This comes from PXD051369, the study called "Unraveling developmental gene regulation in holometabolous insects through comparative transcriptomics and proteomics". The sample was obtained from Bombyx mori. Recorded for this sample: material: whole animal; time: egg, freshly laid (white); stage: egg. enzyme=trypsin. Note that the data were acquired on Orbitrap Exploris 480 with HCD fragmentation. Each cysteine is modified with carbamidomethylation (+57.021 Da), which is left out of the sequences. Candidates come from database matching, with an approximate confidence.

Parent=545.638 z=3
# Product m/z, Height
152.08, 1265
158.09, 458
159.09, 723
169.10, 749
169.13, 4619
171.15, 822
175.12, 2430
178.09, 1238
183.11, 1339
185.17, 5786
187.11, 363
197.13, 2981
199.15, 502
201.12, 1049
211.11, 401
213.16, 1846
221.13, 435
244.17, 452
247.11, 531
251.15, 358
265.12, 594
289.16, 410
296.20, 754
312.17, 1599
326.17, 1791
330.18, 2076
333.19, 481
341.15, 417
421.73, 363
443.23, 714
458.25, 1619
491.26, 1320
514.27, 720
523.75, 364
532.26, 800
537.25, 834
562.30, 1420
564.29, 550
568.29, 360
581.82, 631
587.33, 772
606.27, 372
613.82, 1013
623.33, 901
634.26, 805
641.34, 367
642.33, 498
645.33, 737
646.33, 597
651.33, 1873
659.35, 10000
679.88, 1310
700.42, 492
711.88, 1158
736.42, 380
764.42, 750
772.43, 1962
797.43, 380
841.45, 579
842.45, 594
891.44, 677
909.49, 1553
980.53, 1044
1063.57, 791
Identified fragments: y1 at 175.12, y3 at 333.19, y5 at 491.26, y6 at 562.30, y7 at 659.35, y7++ at 330.18, y8 at 772.43, y9 at 909.49, y10 at 980.53, y11++ at 564.29, y12++ at 613.82, y14++ at 711.88, b2 at 213.16, y1-NH3 at 158.09, y7-H2O at 641.34, y7-NH3 at 642.33, y11-CH4SO at 1063.57, y12-CH4SO++ at 581.82, y14-CH4SO++ at 679.88, a2 at 185.17, PA internal at 169.10, VP-CO internal at 169.13, VV-CO internal at 171.15, VP internal at 197.13, VV internal at 199.15, VM[Oxidation] internal at 247.11, HL internal at 251.15, VPV internal at 296.20, PVVM[Oxidation] internal at 443.23, PVVM[Oxidation]A internal at 514.27, PVVM[Oxidation]AH internal at 651.33
Best match: IVPVVM[Oxidation]AHLPAGTSAR - 99%
PTMs: oxidation on M6 | Chemical formula: C72H123N21O20S | Calculated mass: 1633.8974 Da | Cleavages seen: 11 of 15 | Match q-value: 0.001 | Protein: Egg-specific protein (693022, Q17219) | Residues: 434-449 | Taxon: Bombyx mori | Measured neutral mass: 1633.892 Da | Peptide ends: one end was not made by the enzyme | Order taken from the database: I1-V2, P3-V4, G12-T13, S14-A15